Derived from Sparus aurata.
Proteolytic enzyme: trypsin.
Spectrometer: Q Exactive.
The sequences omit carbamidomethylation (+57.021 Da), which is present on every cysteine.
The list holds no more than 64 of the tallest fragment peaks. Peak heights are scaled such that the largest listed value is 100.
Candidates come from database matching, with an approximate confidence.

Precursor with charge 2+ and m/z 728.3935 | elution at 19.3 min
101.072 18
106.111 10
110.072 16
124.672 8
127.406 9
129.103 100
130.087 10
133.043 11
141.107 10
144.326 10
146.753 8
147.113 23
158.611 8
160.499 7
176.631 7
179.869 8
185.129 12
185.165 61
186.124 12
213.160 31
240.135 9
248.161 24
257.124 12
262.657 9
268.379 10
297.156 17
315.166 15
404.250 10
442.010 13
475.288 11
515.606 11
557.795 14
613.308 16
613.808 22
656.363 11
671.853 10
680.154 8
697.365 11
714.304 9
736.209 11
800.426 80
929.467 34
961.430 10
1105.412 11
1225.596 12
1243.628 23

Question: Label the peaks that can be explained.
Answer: 147.113 = y(1) +K, 248.161 = y(2) +T, 404.250 = y(4) +GV, 475.288 = y(5) +A, 800.426 = y(8) +PNN, 929.467 = y(9) +E, 557.795 = y(11) 2+ +GK, 1243.628 = y(12) +E, 671.853 = y(13) 2+ +V, 213.160 = b(2) +LV, 656.363 = b(6), 129.103 = y(1)-H2O, 130.087 = y(1)-NH3, 613.308 = y(12)-H2O 2+, 613.808 = y(12)-NH3 2+, 185.165 = a(2), 186.124 = internal GK, 297.156 = internal EGK-H2O, 315.166 = internal EGK

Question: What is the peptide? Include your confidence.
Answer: LVEGKEPNNAGVTK, confident

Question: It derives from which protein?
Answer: Tubulin polymerization-promoting protein family member 3 (TPPP3, A0A671UNR2), residues 102 to 115.

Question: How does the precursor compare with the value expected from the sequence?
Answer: The calculated m/z equals 728.3937; accordingly, the error equals -0.3 ppm.

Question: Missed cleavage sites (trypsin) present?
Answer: The peptide has 1, after K5.